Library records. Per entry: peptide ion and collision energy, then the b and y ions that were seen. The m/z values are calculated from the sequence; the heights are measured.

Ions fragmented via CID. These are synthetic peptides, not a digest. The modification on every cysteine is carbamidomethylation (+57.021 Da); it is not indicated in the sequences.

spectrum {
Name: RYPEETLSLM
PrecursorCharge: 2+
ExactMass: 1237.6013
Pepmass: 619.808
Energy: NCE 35
263.142;17% "y(2)"
320.172;5% "b(2)"
338.158;1% "b(5)++"
350.174;12% "y(3)"
417.224;3% "b(3)"
445.224;5% "b(7)++"
463.258;5% "y(4)"
488.740;31% "b(8)++"
545.282;100% "b(9)++"
546.267;7% "b(4)"
564.306;6% "y(5)"
675.310;11% "b(5)"
693.349;3% "y(6)"
776.357;11% "b(6)"
822.391;2% "y(7)"
889.441;39% "b(7)"
919.444;6% "y(8)"
976.473;44% "b(8)"
1082.507;29% "y(9)"
1089.557;36% "b(9)"
}

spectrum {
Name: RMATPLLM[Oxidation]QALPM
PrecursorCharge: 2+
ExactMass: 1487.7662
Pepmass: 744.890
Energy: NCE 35
247.111;27% "y(2)"
288.149;1% "b(2)"
359.186;1% "b(3)"
360.195;3% "y(3)"
392.231;1% "b(7)++"
431.232;1% "y(4)"
460.234;7% "b(4)"
465.749;1% "b(8)++"
529.778;1% "b(9)++"
557.286;7% "b(5)"
559.291;1% "y(5)"
565.296;25% "b(10)++"
621.839;53% "b(11)++"
670.365;11% "b(12)++"
670.370;11% "b(6)"
706.326;4% "y(6)"
783.455;7% "b(7)"
819.410;1% "y(7)"
930.490;2% "b(8)"
932.494;1% "y(8)"
1029.547;7% "y(9)"
1058.549;2% "b(9)"
1129.586;6% "b(10)"
1130.595;4% "y(10)"
1201.632;1% "y(11)"
1242.670;100% "b(11)"
}

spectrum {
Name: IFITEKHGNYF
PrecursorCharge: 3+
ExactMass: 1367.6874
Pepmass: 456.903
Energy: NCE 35
166.086;41% "y(1)"
261.160;12% "b(2)"
319.140;1% "y(5)++"
329.150;4% "y(2)"
374.244;16% "b(3)"
383.188;12% "y(6)++"
435.248;18% "b(7)++"
443.193;54% "y(3)"
447.709;84% "y(7)++"
463.758;1% "b(8)++"
475.292;2% "b(4)"
498.233;6% "y(8)++"
500.214;2% "y(4)"
520.780;4% "b(9)++"
554.775;100% "y(9)++"
602.311;52% "b(10)++"
604.334;13% "b(5)"
628.309;40% "y(10)++"
637.273;3% "y(5)"
732.429;1% "b(6)"
765.368;2% "y(6)"
869.488;1% "b(7)"
894.410;1% "y(7)"
926.509;1% "b(8)"
995.458;1% "y(8)"
1040.552;1% "b(9)"
}

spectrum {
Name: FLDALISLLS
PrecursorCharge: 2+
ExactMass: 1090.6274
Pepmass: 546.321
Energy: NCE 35
219.134;24% "y(2)"
261.160;38% "b(2)"
332.218;40% "y(3)"
376.187;29% "b(3)"
419.250;51% "y(4)"
447.224;38% "b(4)"
532.334;92% "y(5)"
560.308;41% "b(5)"
645.418;26% "y(6)"
673.392;55% "b(6)"
716.455;15% "y(7)"
760.424;16% "b(7)"
831.482;100% "y(8)"
873.508;59% "b(8)"
944.566;7% "y(9)"
986.592;24% "b(9)"
}